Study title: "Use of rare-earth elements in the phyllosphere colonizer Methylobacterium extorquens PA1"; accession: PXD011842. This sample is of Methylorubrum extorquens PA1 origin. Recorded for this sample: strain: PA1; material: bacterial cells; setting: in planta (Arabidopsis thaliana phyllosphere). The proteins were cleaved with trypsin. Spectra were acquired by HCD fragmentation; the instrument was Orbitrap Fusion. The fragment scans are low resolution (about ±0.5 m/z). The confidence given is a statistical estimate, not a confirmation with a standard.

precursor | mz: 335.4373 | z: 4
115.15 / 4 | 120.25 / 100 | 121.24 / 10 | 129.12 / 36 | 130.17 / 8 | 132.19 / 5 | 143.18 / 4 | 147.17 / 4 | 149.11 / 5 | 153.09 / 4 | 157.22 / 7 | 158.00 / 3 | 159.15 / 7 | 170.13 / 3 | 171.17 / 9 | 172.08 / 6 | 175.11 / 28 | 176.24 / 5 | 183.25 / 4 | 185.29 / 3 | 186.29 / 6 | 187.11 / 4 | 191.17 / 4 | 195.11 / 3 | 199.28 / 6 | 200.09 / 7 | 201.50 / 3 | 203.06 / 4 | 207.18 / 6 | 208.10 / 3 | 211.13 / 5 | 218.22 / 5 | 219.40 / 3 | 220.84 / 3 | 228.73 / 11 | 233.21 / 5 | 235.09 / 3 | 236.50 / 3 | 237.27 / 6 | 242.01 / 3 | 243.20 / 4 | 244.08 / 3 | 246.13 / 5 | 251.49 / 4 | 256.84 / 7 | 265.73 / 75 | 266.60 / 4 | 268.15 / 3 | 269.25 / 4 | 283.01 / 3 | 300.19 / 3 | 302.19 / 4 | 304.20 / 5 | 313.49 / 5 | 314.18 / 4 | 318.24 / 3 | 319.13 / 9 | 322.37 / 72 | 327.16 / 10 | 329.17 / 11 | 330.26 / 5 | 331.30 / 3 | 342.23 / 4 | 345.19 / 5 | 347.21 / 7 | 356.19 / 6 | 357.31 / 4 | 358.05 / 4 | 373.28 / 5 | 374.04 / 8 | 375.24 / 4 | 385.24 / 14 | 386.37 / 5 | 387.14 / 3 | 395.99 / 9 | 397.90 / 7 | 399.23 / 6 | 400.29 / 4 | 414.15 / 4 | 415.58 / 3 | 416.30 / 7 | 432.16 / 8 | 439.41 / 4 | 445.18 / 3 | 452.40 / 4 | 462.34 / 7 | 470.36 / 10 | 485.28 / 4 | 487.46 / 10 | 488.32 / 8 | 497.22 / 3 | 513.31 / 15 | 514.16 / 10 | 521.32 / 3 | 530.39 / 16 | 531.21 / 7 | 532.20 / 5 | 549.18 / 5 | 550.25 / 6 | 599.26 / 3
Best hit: KAFDSFIGAARR
Match probability: 99%
Other contenders: nothing close
Calculated mass: 1337.7204 Da | Intensity explained: 45% | Backbone bonds with an ion: 6 of 11 | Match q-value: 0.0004 | Stretches of unproven order: K1-F3, G8-R11
Fragment ions: 120.25: F immonium; 175.11: y1; 265.73: y5 2+; 319.13: a3; 322.37: y6 2+; 329.17: b3-H2O; 347.21: b3; 385.24: y3-NH3; 386.37: y3-NH3 isotope; 395.99: y7 2+; 462.34: b4; 513.31: y5-NH3; 530.39: y5; 531.21: y5 isotope